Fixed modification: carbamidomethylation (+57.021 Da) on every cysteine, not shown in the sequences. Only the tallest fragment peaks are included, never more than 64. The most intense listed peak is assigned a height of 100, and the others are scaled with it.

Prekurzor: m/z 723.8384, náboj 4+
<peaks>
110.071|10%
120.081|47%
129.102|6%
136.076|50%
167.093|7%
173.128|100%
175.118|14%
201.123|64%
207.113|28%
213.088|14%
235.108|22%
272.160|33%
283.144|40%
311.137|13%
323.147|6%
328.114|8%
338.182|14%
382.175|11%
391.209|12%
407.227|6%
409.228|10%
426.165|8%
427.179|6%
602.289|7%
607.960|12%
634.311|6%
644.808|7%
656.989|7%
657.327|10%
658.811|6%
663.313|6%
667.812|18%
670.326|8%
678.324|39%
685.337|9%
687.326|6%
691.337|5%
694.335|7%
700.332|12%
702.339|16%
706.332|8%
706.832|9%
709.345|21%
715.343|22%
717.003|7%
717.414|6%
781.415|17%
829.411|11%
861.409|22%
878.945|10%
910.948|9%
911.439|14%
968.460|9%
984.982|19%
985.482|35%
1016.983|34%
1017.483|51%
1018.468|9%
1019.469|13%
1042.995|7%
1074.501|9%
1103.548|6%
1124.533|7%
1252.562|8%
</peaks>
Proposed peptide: TVAYFYDPDVGNFHYGAGHPM(+15.99)KPHR
Confidence: confident
Modified residues: oxidation on M21
Chemical formula: C133H182N36O36S
Theoretical neutral mass: 2891.3238 Da
Precursor error: +0.2 ppm
Share of listed intensity explained: 74%
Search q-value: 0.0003
Protein: Histone deacetylase 3 (Hdac3, O88895)
Position in protein: 4-28
Protein's organism: Mus musculus
Observed mass: 2891.324 Da
Order not shown by the fragments: T1-V2, Y4-Y6, G11-F13, H14-Y15, G16-H19, P20-K22, P23-H24
Identified fragments:
- 175.12: y1 +R
- 409.23: y3 +PH
- 781.42: y6 +PM(+15.99)K
- 391.21: y6++
- 1103.55: y10
- 702.34: y12++ +HY
- 861.41: y15++ +GNF
- 910.95: y16++ +V
- 968.46: y17++ +D
- 1016.98: y18++ +P
- 678.32: y18+++
- 1074.50: y19++ +D
- 201.12: b2 +TV
- 272.16: b3 +A
- 717.41: y6-CH4SO
- 829.41: y15-CH4SO++
- 878.95: y16-CH4SO++
- 984.98: y18-CH4SO++
- 173.13: a2
- 207.11: int. AY-CO
- 213.09: int. DP
- 235.11: int. AY
- 283.14: int. YF-CO
- 311.14: int. YF
- 323.15: int. GAGH
- 328.11: int. DPD
- 382.18: int. AYF
- 426.17: int. FYD
- 427.18: int. DPDV
- 110.07: Imm-H
- 120.08: Imm-F
- 136.08: Imm-Y
- 985.48: y18-CH4SO++ isotope
- 1017.48: y18++ isotope

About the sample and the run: The sample was obtained from Mus musculus. Recorded for this sample: strain: Flp-In T-REx 293; material: cells; genotype: TBLR1 knockout; treatment: bait: wild-type TBLR1-mCherry. The proteins were cleaved with trypsin. Precursor fragmentation: HCD.